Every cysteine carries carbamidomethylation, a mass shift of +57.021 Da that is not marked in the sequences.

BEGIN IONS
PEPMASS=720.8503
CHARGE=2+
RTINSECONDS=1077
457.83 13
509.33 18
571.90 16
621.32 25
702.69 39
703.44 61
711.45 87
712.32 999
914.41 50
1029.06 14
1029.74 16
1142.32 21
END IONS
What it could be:
1. QAVLDHCEELAR (90%)
Calculated mass: 1439.6827 Da | Precursor error: +2.3 ppm | Bond coverage: 3 of 11 | Precursor neutral mass: 1439.686 Da | Stretches of unproven order: Q1-A2, L4-D5, H6-R12
Interpreted peaks: {"711.45": "precursor-18^2", "914.41": "y7", "621.32": "y10^2", "1142.32": "y9"}

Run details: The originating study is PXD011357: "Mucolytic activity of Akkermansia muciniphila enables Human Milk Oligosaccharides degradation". The sample under study is from Akkermansia muciniphila ATCC BAA-835. The study asks whether Akkermansia muciniphila can grow on human milk and degrade human milk oligosaccharides using its mucin-degrading enzymes. Label-free proteomics compared cells grown in basal medium with purified mucin (15 h) against cells grown with 10% human milk (48 h), with 4 biological replicates each and each gel lane cut into three slices. Experimental condition: strain: Muc T (ATCC BAA-835); material: cells; genotype: wild type; medium: basal medium with 0.5% purified mucin; time: 15 h. Proteins were digested with trypsin. Which instrument and fragmentation? LTQ Orbitrap and CID. The fragment scans are low resolution (about ±0.5 m/z).